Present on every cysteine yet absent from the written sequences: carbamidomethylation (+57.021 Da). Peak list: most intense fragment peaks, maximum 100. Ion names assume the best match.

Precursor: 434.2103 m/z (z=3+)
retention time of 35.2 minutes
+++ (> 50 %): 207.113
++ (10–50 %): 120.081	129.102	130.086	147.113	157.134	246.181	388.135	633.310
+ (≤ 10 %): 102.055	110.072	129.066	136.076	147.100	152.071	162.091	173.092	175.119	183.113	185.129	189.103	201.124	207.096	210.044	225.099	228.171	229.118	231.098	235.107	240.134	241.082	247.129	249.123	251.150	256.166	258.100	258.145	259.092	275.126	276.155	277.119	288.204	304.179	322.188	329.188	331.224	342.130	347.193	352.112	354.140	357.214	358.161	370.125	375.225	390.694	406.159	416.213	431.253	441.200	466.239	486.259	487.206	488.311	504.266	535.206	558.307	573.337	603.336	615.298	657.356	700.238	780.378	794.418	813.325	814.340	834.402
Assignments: 147.113 -> y1 +K | 276.155 -> y2 +E | 375.225 -> y3 +V | 488.311 -> y4 +L | 603.336 -> y5 +D | 834.402 -> y7 +CA | 201.124 -> b2 +IS | 813.325 -> b7 | 129.102 -> y1-H2O | 130.086 -> y1-NH3 | 258.145 -> y2-H2O | 357.214 -> y3-H2O | 657.356 -> y6-NH3 | 183.113 -> b2-H2O | 102.055 -> imm E | 110.072 -> imm H
Peptide: ISHECADLVEK [0.90]
Modifications: only the fixed ones; Molecular formula: C54H89N15O20S; Calculated mass: 1299.6129 Da; Mass error: -2.9 ppm; Intensity explained: 22%; Bonds covered: 7 of 10; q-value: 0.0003; Taxon: Caenorhabditis elegans; Observed mass: 1299.609 Da

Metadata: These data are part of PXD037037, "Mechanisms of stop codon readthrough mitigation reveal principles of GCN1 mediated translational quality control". Species in the dataset: Caenorhabditis elegans and Homo sapiens. The protease used was trypsin. Instrument and fragmentation method: Q Exactive HF, HCD.